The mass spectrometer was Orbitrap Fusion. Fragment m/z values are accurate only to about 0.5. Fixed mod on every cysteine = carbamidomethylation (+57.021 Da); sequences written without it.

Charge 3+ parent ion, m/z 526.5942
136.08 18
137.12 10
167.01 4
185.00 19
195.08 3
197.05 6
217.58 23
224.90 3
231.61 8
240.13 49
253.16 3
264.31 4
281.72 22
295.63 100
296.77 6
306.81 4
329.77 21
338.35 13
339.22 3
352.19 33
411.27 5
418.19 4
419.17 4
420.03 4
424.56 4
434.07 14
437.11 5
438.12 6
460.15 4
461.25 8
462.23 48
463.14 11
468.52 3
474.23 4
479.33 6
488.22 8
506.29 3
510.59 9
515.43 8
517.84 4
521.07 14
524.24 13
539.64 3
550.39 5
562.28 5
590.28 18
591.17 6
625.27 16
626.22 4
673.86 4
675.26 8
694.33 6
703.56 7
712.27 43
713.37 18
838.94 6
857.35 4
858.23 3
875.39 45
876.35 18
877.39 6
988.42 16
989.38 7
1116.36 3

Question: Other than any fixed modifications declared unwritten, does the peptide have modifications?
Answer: Affirmative: a heavy SILAC label on R1 and a heavy SILAC label on R13.

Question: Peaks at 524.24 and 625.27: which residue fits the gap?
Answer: The spacing comes out at 101.03. That corresponds to threonine (T), residue mass 101.05.

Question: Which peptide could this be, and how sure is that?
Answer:
- R[+10.0083]GTHQLYSTSHDR[+10.0083] (near certain)

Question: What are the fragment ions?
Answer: 136.08 (immonium Y), 185.00 (y1), 231.61 (b4^2+), 295.63 (b5^2+), 352.19 (b6^2+), 434.07 (b7^2+), 437.11 (y3), 438.12 (y7^2+), 462.23 (b4), 463.14 (b4 isotope), 506.29 (y4-H2O), 524.24 (y4), 590.28 (b5), 591.17 (b5 isotope), 625.27 (y5), 626.22 (y5 isotope), 694.33 (y6-H2O), 712.27 (y6), 713.37 (y6 isotope), 857.35 (y7-H2O), 875.39 (y7), 876.35 (y7 isotope), 988.42 (y8), 989.38 (y8 isotope), 1116.36 (y9)

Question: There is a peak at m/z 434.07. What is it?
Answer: The signal at m/z 434.07 corresponds to b7^2+, namely the first 7 residues (RGTHQLY), charge 2+.

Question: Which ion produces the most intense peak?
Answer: m/z 295.63: b5^2+, the first 5 residues (RGTHQ), charge 2+.